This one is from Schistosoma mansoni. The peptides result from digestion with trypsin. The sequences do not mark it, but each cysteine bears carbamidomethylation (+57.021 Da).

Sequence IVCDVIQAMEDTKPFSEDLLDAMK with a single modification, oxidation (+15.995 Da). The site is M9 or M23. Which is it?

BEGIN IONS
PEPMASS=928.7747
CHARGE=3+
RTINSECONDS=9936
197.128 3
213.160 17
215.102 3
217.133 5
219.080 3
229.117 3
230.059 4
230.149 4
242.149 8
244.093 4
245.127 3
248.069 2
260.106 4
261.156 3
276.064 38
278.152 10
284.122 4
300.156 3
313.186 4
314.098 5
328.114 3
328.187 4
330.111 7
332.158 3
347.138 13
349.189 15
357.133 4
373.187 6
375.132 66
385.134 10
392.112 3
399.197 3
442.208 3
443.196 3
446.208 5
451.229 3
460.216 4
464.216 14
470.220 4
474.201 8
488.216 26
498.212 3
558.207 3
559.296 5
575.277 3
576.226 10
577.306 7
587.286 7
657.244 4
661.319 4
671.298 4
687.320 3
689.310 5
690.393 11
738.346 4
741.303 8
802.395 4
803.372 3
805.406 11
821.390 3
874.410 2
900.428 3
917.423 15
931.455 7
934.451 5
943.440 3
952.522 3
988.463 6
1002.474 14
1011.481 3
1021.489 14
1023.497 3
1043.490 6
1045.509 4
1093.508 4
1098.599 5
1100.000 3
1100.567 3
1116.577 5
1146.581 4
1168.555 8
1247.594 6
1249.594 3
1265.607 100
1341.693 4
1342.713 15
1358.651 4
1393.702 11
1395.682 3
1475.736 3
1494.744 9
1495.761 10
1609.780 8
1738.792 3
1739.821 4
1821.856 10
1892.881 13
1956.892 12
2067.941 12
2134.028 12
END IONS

y3 at 349.189, y9 at 1021.489 and y11 at 1265.607 will fit M9 but will not fit M23. The site is M9: IVCDVIQAM[Oxidation]EDTKPFSEDLLDAMK.

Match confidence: almost certain
Fragment annotation: 213.160 -> b2, 215.102 -> internal-DV, 217.133 -> internal-PF-CO, 219.080 -> internal-AM[Oxidation], 229.117 -> internal-DL, 230.149 -> internal-TK, 242.149 -> internal-IQ, 245.127 -> internal-PF, 248.069 -> internal-CD-CO, 260.106 -> internal-VC, 276.064 -> internal-CD, 278.152 -> y2, 300.156 -> internal-LDA, 313.186 -> internal-IQA, 328.187 -> internal-DVI, 332.158 -> y3-NH3, 347.138 -> internal-QAM[Oxidation], 349.189 -> y3, 373.187 -> b3, 375.132 -> internal-VCD, 392.112 -> internal-M[Oxidation]ED, 446.208 -> y4-H2O, 464.216 -> y4, 474.201 -> internal-VCDV, 488.216 -> b4, 559.296 -> y5-H2O, 576.226 -> internal-PFSED, 577.306 -> y5, 587.286 -> b5, 689.310 -> internal-PFSEDL, 690.393 -> y6, 805.406 -> y7, 917.423 -> y8-NH3, 934.451 -> y8, 943.440 -> y16 2+, 1021.489 -> y9, 1168.555 -> y10, 1247.594 -> y11-H2O, 1265.607 -> y11, 1393.702 -> y12, 1494.744 -> y13, 1609.780 -> y14, 1738.792 -> y15, 1821.856 -> y16-CH4SO, 1892.881 -> y17-CH4SO, 1956.892 -> y17, 2067.941 -> y18-NH3, 2134.028 -> y19-CH4SO